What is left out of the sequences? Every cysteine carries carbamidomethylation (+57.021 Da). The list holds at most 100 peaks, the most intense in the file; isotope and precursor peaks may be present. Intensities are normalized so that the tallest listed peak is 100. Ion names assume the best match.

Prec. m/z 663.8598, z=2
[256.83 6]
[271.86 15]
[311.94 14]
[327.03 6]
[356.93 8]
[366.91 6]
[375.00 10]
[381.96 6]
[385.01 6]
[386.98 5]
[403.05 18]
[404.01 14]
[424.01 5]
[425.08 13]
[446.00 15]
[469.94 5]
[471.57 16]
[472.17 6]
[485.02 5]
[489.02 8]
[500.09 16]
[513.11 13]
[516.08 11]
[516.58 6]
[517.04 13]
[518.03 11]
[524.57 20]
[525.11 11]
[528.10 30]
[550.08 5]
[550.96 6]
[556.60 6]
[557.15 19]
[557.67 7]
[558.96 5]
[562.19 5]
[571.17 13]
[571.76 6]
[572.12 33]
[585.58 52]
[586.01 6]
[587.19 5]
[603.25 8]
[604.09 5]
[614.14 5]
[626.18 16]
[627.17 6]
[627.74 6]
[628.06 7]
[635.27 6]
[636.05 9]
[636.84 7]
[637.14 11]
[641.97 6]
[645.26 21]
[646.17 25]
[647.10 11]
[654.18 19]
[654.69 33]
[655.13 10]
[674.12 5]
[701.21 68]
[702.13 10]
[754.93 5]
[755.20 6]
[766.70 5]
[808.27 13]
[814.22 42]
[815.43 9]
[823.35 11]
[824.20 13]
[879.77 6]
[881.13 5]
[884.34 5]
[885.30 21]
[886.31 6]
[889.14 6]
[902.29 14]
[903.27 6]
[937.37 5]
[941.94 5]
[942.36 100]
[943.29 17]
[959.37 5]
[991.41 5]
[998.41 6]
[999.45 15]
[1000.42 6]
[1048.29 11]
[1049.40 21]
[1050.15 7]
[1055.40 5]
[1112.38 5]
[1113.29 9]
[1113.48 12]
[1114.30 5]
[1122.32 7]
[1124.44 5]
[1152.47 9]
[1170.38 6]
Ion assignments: y2 +HR 311.94; y3 +I 425.08; y4 +F 572.12; y5 +E 701.21; y6 +I 814.22; y7 +A 885.30; y8 +G 942.36; y8(2+) 471.57; y9 +I 1055.40; y9(2+) 528.10; y10 +D 1170.38; y10(2+) 585.58; b3 +GVD 271.86; b4 +I 385.01; b6 +GA 513.11; b7 +I 626.18; b8 +E 755.20; b9 +F 902.29; b11 +IH 1152.47; b5-H2O 424.01; b9-H2O 884.34; a11 1124.44; p-H2O(2+) 654.69; b7 13C 627.17; y5 13C 702.13; y7 13C 886.31; b9 13C 903.27; y8 13C 943.29
Likeliest peptide: GVDIGAIEFIHR (confidence 0.99)
PTMs: none; Chemical formula: C60H95N17O17; Calculated mass: 1325.7092 Da; Mass error: -3.1 ppm; Order not shown by the fragments: G1-V2

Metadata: The sample was prepared from Rhizobium cf. leguminosarum. Sample conditions: material: whole cell lysate; treatment: sulfoquinovose. Peptides were produced with trypsin as the protease. Mass spectrometer LTQ Orbitrap Elite, fragmentation CID. MS2 resolution: low (0.5 m/z tolerance).